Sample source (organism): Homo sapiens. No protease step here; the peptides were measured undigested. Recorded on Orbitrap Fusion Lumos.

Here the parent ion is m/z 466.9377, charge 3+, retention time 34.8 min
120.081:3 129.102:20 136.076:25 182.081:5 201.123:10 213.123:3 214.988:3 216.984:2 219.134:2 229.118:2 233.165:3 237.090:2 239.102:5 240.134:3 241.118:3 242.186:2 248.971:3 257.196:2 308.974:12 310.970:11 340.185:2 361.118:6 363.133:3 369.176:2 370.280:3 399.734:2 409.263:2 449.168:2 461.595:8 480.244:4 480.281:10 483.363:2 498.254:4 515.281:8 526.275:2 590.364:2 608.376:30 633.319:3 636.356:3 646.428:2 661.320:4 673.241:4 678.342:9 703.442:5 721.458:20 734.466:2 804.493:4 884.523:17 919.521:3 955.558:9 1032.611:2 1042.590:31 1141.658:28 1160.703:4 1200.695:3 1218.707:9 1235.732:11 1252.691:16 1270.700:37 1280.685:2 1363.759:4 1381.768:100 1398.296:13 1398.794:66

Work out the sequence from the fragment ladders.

For the precursor at m/z 466.9377 in charge state 3+, the neutral mass is 1397.791 Da.

y ladder, read from the C-terminal end, beginning with water plus a proton (19.018):
y1 182.081: +163.063 = Y
y2 239.102: +57.021 = G
y4 480.281: +241.179 = maybe K + L/I; order not shown
y5 608.376: +128.095 = K
y6 721.458: +113.082 = L/I
y7 884.523: +163.065 = Y
y8 955.558: +71.035 = A
y9 1042.590: +87.032 = S
y10 1141.658: +99.068 = V
y11 1270.700: +129.042 = E
Beyond the last y ion, up to the whole peptide (MH+): 128.10 = K

b ladder as read from the N-terminus, with a proton (1.007) as the base:
b? 515.281: +514.274 = an unresolved gap
b? 678.342: +163.061 = Y
b? 919.521: +241.179 = maybe K + L/I; order not shown
b? 1160.703: +241.182 = maybe K + L/I; order not shown
Subtracting water and the last b ion from MH+: 220.08 = maybe G + Y; order not shown

That gives KEVSAYLK{241.182}GY; these steps do not settle the rest. Leu and Ile weigh the same, so both are written L.

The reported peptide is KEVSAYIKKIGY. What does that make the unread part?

- KI: calculated 241.179, observed 241.182
The peptide's calculated mass is 1397.792 Da.

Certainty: confident
Ion assignments:
136.076  imm(Y)
182.081  y1
201.123  internal EV-CO
229.118  internal EV
239.102  y2
240.134  b2-H2O
241.118  b2-NH3
242.186  internal IK
257.196  internal KK
340.185  b3-NH3
370.280  internal IKK
480.281  y4
483.363  internal IKKI
498.254  b5-NH3
515.281  b5
608.376  y5
661.320  b6-NH3
678.342  b6
721.458  y6
884.523  y7
919.521  b8
955.558  y8
1042.590  y9
1141.658  y10
1160.703  b10
1200.695  b11-NH3
1252.691  y11-H2O
1270.700  y11
1398.794  precursor